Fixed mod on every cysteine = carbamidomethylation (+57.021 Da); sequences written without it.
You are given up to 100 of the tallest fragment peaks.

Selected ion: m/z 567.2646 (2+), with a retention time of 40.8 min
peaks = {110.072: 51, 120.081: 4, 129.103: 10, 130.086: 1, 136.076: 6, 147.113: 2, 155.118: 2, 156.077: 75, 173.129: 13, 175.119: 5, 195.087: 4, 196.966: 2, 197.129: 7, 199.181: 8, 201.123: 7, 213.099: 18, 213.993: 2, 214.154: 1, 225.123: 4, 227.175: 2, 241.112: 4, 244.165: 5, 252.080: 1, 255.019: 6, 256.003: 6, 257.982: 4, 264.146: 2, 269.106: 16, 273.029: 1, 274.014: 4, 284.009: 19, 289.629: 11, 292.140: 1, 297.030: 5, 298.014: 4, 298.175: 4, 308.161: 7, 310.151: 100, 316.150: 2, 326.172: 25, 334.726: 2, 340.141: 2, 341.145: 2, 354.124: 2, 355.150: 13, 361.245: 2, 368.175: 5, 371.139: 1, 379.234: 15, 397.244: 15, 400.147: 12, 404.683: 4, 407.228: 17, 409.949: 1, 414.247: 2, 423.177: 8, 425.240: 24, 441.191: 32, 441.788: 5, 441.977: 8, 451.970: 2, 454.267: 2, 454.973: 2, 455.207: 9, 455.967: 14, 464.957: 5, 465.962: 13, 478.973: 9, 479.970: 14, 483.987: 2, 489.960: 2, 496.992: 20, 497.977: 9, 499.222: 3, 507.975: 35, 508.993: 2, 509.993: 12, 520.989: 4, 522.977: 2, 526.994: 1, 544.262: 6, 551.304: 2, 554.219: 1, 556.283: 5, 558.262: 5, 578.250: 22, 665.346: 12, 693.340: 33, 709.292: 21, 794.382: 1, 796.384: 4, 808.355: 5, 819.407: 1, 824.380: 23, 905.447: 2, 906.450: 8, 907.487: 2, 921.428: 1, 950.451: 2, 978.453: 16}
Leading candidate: (-17.03)-QLTVMHMPGH [0.99]
Mods: cyclisation to pyroglutamate on the N-terminus; Molecular formula: C49H76N14O13S2; Calculated mass: 1132.5158 Da; Mass error: -1.0 ppm; Share of listed intensity explained: 66%; Source protein: Acyl-coenzyme A thioesterase MBLAC2 (MBLAC2, Q68D91); Taxon: Homo sapiens; Precursor neutral mass: 1132.515 Da
Matched peaks: y1 = 156.077, y2 = 213.099, y3 = 310.151, y4 = 441.191, y5 = 578.250, y5^2 = 289.629, y6 = 709.292, y6^2 = 355.150, y7 = 808.355, y7^2 = 404.683, y8^2 = 455.207, b2 = 225.123, b3 = 326.172, b4 = 425.240, b5 = 556.283, b6 = 693.340, b7 = 824.380, b8 = 921.428, b9 = 978.453, y2-18 = 195.087, y3-18 = 292.140, b3-18 = 308.161, b4-18 = 407.228, a2 = 197.129, a3 = 298.175, a4 = 397.244, a6 = 665.346, a7 = 796.384, prec-18^2 = 558.262, internal-TV-28 = 173.129, internal-TV = 201.123, internal-MH-28 = 241.112, internal-MH = 269.106, internal-VMH = 368.175, internal-MHM = 400.147, immonium H = 110.072

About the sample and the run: Source organism: Homo sapiens. Fragment ions were generated by HCD.